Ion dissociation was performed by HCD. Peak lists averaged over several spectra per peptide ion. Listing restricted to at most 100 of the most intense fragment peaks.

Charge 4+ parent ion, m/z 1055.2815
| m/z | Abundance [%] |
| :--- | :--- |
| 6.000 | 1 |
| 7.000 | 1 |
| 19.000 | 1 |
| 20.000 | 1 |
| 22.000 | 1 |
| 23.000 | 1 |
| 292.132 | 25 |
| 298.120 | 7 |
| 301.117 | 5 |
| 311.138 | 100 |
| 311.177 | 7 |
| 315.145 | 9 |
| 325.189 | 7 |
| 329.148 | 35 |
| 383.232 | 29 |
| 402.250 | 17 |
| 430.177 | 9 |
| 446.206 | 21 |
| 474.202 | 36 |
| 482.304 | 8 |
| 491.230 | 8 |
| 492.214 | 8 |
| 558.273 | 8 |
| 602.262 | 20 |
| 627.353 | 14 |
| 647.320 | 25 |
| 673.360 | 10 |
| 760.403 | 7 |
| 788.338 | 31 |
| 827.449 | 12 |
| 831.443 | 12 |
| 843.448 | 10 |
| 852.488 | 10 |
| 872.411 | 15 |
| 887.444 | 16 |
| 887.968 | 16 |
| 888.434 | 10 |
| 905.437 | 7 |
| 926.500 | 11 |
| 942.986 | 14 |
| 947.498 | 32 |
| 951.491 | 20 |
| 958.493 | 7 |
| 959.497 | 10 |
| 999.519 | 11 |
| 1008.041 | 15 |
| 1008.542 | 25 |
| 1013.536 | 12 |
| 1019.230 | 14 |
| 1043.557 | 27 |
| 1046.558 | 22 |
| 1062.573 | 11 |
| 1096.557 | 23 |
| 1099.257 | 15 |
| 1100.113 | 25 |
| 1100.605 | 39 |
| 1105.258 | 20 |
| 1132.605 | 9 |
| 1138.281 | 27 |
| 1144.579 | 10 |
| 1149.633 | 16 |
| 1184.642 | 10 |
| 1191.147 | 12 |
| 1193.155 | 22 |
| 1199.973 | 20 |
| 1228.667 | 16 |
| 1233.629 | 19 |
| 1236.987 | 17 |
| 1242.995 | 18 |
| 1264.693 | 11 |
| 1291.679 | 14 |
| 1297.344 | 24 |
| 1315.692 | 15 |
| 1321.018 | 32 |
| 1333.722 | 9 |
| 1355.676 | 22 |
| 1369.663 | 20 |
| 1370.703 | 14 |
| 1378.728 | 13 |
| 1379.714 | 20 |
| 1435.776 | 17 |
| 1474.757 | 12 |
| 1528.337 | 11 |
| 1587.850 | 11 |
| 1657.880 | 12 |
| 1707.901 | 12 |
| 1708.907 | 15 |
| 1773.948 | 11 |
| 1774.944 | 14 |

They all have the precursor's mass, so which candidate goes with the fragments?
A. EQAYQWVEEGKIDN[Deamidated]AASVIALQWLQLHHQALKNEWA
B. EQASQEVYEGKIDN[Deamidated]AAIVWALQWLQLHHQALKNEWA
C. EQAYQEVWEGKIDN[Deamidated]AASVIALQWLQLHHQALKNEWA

Candidate A. b and y ions matched in the spectrum: 28 for A, 18 for B and 25 for C.

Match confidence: near certain, 99%
Labelled peaks: {"y5": 647.320, "y6": 760.403, "y7": 831.443, "y8": 959.497, "y9": 1096.557, "y10": 1233.629, "y12": 1474.757, "y13": 1587.850, "y14": 1773.948, "y14^2": 887.444, "y15^2": 951.491, "y16^2": 1008.041, "y17^2": 1043.557, "y18^2": 1100.113, "y19^2": 1149.633, "y20^2": 1193.155, "y21^2": 1228.667, "y25^2": 1435.776, "y27^2": 1528.337, "y27^3": 1019.230, "y29^3": 1105.258, "y30^3": 1138.281, "y32^3": 1242.995, "y33^3": 1297.344, "y34^3": 1321.018, "b3": 329.148, "b4": 492.214, "b7": 905.437, "y15-NH3^2": 942.986, "y16-NH3^2": 999.519, "y20-NH3^2": 1184.642, "y24-NH3^2": 1370.703, "b3-H2O": 311.138, "b4-H2O": 474.202, "b5-H2O": 602.262, "b6-H2O": 788.338, "internal YQ": 292.132, "internal QW": 315.145, "internal NEW": 430.177, "internal QAYQ": 491.230, "internal KNEW": 558.273, "y16^2 iso1": 1008.542, "y18^2 iso1": 1100.605, "y14 iso1": 1774.944}